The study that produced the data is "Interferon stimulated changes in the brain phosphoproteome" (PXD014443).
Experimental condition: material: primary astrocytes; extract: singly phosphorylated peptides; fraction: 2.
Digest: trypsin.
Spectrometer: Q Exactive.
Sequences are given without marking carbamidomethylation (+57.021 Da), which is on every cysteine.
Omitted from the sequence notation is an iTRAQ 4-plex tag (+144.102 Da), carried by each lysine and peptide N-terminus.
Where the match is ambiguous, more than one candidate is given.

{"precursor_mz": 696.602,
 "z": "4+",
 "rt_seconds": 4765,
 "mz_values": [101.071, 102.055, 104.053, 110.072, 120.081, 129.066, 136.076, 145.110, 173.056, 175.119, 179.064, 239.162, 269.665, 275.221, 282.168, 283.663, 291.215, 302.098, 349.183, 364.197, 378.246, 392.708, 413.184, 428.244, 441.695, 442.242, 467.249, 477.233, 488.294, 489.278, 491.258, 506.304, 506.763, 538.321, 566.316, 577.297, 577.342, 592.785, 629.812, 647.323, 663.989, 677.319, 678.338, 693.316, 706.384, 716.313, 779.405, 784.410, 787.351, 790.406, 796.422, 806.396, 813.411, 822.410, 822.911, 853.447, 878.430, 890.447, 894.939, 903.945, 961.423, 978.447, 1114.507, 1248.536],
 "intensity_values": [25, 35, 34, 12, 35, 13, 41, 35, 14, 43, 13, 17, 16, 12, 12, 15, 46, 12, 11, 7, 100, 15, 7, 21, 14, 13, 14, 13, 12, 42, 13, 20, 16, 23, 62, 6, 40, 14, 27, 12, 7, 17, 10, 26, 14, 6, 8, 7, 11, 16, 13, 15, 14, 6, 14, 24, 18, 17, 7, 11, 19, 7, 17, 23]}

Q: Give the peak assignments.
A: y1 +K at 291.215; y2 +S at 378.246; y3 +Q at 506.304; y4 +A at 577.342; y5 +E at 706.384; y7 +GD at 878.430; b1 +H at 282.168; b3 +QG at 467.249; b4 +V at 566.316; b4++ at 283.663; b5++ +M at 349.183; b6 +V at 796.422; b7 +G at 853.447; b13++ at 822.410; b14++ +Y at 903.945; y3-H2O at 488.294; y3-NH3 at 489.278; b6-NH3 at 779.405; b13-H2O++ at 813.411; b14-H2O++ at 894.939; a4 at 538.321; internal GD at 173.056; internal GDE at 302.098; immonium Q at 101.071; immonium E at 102.055; immonium M at 104.053; immonium H at 110.072; immonium Y at 136.076; whole tag at 145.110

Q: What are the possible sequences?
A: HQGVMVGMGQKDSYVGDEAQSK
Probability: 99%